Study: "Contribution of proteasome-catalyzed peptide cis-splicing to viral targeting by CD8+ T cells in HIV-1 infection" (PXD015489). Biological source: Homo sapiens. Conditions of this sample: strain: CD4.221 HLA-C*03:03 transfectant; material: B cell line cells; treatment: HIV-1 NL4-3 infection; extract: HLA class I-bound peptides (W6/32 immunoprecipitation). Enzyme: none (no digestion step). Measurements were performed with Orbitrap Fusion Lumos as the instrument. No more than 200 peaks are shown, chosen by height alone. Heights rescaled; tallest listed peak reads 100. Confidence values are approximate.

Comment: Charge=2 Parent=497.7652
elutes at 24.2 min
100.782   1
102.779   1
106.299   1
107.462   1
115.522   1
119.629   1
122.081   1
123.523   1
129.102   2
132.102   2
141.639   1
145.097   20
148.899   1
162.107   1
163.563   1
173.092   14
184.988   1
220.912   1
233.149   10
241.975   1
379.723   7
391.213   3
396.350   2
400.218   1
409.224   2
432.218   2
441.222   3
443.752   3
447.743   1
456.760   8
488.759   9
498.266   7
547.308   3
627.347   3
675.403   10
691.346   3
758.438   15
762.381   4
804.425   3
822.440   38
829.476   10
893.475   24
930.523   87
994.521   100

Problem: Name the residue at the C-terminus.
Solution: Leucine or isoleucine, symbol L/I.

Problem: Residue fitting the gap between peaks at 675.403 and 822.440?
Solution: Peak-to-peak difference 147.037; matches methionine (M) with oxidation, residue mass 147.035.

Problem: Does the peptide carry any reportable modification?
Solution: Yes. The peptide carries the following: oxidation on M3.

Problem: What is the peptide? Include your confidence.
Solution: TAM(+15.99)KKGETL
Match probability: 0.99
Runners-up: -

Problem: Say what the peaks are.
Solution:
132.102  y1+
233.149  y2+
547.308  y5+
675.403  y6+
822.440  y7+
893.475  y8+
173.092  b2+
762.381  b7+
432.218  b8++
758.438  y7-CH4SO+
804.425  y7-H2O+
829.476  y8-CH4SO+
145.097  a2+
488.759  prec-H2O++
994.521  prec+

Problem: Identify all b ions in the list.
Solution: b2, b7 and b8.

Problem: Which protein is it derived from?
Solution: Nucleolar RNA helicase 2 (DDX21, Q9NR30), residues 15 to 23.